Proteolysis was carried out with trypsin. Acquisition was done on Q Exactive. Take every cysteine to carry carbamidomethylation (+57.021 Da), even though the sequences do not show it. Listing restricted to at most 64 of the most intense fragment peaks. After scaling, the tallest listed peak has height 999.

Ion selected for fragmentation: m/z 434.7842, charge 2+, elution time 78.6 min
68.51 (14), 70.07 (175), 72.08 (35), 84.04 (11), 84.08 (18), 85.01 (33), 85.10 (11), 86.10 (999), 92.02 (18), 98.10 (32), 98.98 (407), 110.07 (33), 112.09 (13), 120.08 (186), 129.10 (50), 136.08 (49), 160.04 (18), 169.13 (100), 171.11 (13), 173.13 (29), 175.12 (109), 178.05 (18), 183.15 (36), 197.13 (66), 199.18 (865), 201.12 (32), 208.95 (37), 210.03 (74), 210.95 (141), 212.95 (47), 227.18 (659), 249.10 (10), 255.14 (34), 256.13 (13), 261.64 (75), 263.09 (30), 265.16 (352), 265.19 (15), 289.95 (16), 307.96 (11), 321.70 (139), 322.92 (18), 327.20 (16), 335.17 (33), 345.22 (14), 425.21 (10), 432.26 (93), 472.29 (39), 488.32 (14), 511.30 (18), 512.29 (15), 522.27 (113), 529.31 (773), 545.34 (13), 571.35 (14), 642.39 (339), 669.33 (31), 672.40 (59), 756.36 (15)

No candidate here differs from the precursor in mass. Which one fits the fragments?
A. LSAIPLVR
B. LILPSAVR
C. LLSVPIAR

Answer: B
Counting the matched b and y ions gives 2 for A, 8 for B and 4 for C.

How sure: strong, 95%
Marked peaks: 175.12 y1; 345.22 y3; 432.26 y4; 529.31 y5; 265.16 y5++; 642.39 y6; 321.70 y6++; 227.18 b2; 511.30 y5-H2O; 512.29 y5-NH3; 199.18 a2; 171.11 AV internal; 256.13 PSA internal; 70.07 Imm-P; 72.08 Imm-V; 86.10 Imm-L/I; 112.09 Imm-R-NH3
Apparently also in the isolation window: LSFPYSR, charge 2, m/z 435.23; its peaks: 201.12 b2; 425.21 y3; 522.27 y4; 669.33 y5; 756.36 y6